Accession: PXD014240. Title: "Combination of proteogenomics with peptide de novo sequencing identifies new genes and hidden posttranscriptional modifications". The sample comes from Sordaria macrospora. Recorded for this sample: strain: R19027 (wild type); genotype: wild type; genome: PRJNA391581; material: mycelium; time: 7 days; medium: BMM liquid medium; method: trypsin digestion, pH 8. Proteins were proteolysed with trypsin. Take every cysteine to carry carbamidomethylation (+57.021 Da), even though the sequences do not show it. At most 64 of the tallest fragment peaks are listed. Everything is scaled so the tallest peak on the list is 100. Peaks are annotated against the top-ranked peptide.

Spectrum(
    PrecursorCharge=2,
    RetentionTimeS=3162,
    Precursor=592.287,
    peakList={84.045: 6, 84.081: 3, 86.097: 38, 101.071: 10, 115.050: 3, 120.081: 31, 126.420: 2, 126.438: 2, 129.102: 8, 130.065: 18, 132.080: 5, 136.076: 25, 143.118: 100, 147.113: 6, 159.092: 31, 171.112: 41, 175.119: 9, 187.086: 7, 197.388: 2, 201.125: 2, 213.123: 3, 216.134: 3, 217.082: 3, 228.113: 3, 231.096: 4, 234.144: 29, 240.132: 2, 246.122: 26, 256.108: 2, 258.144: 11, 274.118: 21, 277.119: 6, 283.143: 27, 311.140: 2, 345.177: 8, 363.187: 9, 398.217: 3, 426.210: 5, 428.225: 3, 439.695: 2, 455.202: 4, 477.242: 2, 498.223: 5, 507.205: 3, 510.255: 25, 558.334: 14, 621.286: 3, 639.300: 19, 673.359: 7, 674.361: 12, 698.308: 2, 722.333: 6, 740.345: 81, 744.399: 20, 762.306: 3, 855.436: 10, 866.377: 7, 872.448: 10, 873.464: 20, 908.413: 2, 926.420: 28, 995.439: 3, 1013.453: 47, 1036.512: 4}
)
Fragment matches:
y1: 147.113
y2: 234.144
y3: 363.187
y4: 510.255
y5: 639.300
y6: 740.345
y7: 926.420
y8: 1013.453
b2: 171.112
b3: 258.144
y1-H2O: 129.102
y2-H2O: 216.134
y3-H2O: 345.177
y5-H2O: 621.286
y6-H2O: 722.333
y7-H2O: 908.413
y7-NH3++: 455.202
y8-H2O: 995.439
y8-H2O++: 498.223
b3-H2O: 240.132
b4-H2O: 426.210
a2: 143.118
int(LS): 201.125
int(ES): 217.082
int(TE): 231.096
int(SW-CO): 246.122
int(SW-H2O): 256.108
int(SW): 274.118
int(EF): 277.119
int(TEFE): 507.205
imm(E-H2O): 84.045
imm(K-NH3): 84.081
imm(L/I): 86.097
imm(F): 120.081
imm(W): 159.092
Best match: GLSWTEFESK 99%
PTMs: none; Theoretical neutral mass: 1182.5557 Da; Cleavages seen: 8 of 9; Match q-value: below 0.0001; Protein's organism: Sordaria macrospora; Observed mass: 1182.559 Da; Order taken from the database: G1-L2